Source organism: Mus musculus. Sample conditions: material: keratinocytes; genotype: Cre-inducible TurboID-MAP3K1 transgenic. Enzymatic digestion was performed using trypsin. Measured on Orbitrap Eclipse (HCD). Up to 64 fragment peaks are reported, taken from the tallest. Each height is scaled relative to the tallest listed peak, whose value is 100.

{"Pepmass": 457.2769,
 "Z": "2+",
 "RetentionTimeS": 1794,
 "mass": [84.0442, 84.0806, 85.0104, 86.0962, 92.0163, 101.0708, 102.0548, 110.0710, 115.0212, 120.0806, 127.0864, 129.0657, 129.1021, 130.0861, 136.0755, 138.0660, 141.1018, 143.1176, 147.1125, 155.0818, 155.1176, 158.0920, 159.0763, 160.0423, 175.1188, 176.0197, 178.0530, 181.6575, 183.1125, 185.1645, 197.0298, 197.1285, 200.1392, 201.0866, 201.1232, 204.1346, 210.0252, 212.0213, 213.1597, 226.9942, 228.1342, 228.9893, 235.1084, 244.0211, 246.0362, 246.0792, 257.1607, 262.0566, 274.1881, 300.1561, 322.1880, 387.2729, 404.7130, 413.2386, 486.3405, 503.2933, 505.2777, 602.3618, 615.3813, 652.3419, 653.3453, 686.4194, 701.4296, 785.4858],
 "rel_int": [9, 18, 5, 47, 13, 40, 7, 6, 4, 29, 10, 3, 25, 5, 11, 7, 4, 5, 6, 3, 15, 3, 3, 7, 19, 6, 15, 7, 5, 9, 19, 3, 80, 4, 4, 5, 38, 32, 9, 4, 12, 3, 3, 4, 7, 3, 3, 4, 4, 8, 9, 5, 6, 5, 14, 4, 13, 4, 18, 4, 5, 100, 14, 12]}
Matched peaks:
m/z 175.12: y_1 +R
m/z 274.19: y_2 +V
m/z 387.27: y_3 +L
m/z 486.34: y_4 +V
m/z 615.38: y_5 +E
m/z 686.42: y_6 +A
m/z 785.49: y_7 +V
m/z 129.07: b_1 +(+57.02)-A
m/z 228.13: b_2 +V
m/z 158.09: y_1-NH3
m/z 257.16: y_2-NH3
m/z 101.07: a_1
m/z 200.14: a_2
m/z 185.16: int(VL-CO)
m/z 201.09: int(AE)
m/z 213.16: int(VL)
m/z 300.16: int(VAE)
m/z 413.24: int(AEVL)
m/z 84.04: Imm-E-H2O
m/z 86.10: Imm-L/I
m/z 102.05: Imm-E
Matches: {"(+57.02)-AVAEVLVR": "85%"}
Modifications: carbamidomethylation on the N-terminus
Molecular formula: C40H72N12O12
Mass error: -0.0 ppm
Explained intensity: 51%
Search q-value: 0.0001
Protein: Endophilin-A2 (Sh3gl1, Q62419)
Measured neutral mass: 912.539 Da
Residues the ladder does not order: none